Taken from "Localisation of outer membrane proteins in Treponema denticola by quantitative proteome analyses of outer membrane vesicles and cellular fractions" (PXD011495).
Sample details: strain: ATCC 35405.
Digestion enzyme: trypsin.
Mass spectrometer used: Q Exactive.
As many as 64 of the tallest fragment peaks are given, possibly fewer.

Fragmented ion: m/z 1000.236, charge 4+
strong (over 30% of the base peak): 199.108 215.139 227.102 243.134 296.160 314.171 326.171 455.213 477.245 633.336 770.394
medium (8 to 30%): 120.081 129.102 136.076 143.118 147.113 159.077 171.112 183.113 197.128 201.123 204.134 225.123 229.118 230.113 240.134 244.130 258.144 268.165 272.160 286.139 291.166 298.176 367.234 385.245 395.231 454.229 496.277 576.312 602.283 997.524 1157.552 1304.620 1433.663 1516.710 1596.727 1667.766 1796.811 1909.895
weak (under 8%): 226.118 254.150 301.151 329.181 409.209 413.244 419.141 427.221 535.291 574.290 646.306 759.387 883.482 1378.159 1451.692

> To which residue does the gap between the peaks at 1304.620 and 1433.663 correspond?
Observed 129.043, residue mass 129.043, matched to glutamate (E).

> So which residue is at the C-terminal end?
Lysine, symbol K.

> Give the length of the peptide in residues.
36 amino acid residues.

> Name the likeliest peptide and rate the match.
1. ELAVTGAPEVEFSLTSDDKVIEAYEFC(+57.02)NLHGVWSGK (firm)

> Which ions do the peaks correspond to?
120.081 → imm(F)
129.102 → y1-H2O
136.076 → imm(Y)
143.118 → internal AV-CO
147.113 → y1
159.077 → internal TG
171.112 → internal AV
183.113 → internal VT-H2O
199.108 → internal PE-CO
201.123 → internal VT
204.134 → y2
215.139 → a2
225.123 → b2-H2O
226.118 → internal GAP
227.102 → internal PE
229.118 → internal EV
230.113 → internal TGA
240.134 → internal VTG-H2O
243.134 → b2
244.130 → internal DK
254.150 → internal AVT-H2O
258.144 → internal VTG
272.160 → internal AVT
291.166 → y3
296.160 → b3-H2O
314.171 → b3
326.171 → internal PEV
329.181 → internal AVTG
385.245 → a4
395.231 → b4-H2O
413.244 → b4
419.141 → internal TSDD
455.213 → internal PEVE
477.245 → y4
496.277 → b5-H2O
576.312 → y5
602.283 → internal PEVEF
633.336 → y6
770.394 → y7
883.482 → y8
997.524 → y9
1157.552 → y10
1304.620 → y11
1378.159 → y24++
1433.663 → y12
1451.692 → y25++
1596.727 → y13
1667.766 → y14
1796.811 → y15
1909.895 → y16

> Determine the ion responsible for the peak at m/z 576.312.
The ion y5 gives the peak at m/z 576.312; it corresponds to the last 5 residues (VWSGK), charge 1+.

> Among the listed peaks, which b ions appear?
b2, b3 and b4.

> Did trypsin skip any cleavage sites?
1 (after K19).

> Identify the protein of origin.
Desulfoferrodoxin/neelaredoxin (TDE_1754, Q73LV8), residues 93 to 128.